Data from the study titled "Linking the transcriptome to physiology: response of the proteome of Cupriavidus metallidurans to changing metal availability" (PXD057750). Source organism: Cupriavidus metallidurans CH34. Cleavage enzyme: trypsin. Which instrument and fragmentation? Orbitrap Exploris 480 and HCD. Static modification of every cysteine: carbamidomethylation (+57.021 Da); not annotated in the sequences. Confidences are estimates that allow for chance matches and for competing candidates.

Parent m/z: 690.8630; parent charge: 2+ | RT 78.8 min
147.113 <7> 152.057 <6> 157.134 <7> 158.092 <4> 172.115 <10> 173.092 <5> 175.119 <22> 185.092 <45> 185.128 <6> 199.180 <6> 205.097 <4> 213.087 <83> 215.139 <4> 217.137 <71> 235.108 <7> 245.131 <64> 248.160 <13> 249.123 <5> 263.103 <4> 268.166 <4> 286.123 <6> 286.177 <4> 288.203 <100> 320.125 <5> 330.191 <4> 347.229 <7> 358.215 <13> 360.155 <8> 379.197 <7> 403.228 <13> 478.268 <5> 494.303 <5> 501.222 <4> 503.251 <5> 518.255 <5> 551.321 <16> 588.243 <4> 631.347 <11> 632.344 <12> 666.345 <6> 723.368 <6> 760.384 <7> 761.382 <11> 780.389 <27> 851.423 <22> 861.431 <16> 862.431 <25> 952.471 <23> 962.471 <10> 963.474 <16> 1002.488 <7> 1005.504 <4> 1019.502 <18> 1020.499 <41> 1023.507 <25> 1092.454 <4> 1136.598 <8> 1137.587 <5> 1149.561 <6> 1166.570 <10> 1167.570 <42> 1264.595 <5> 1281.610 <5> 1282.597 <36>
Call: MLIATAGGN(deam)GFVTK [high, 99%]
Modified residues: deamidation on N9
Chemical formula: C61H101N15O19S
Calculated mass: 1379.7119 Da
Precursor mass error: -0.3 ppm
Bonds covered: 12 of 13
Protein match: DNA topoisomerase 4 subunit A (parC, Q1LKD0)
Residues: 626-639
Species: Cupriavidus metallidurans
Neutral mass: 1379.711 Da
Order taken from the database: M1-L2
Annotation: 147.113 y1, 217.137 a2, 245.131 b2, 248.160 y2, 268.166 internal IAT-H2O, 286.177 internal IAT, 320.125 internal N(deam)GF, 347.229 y3, 358.215 b3, 494.303 y4, 503.251 y11-H2O 2+, 551.321 y5, 666.345 y6, 723.368 y7, 780.389 y8, 851.423 y9, 952.471 y10, 1005.504 y11-H2O, 1023.507 y11, 1136.598 y12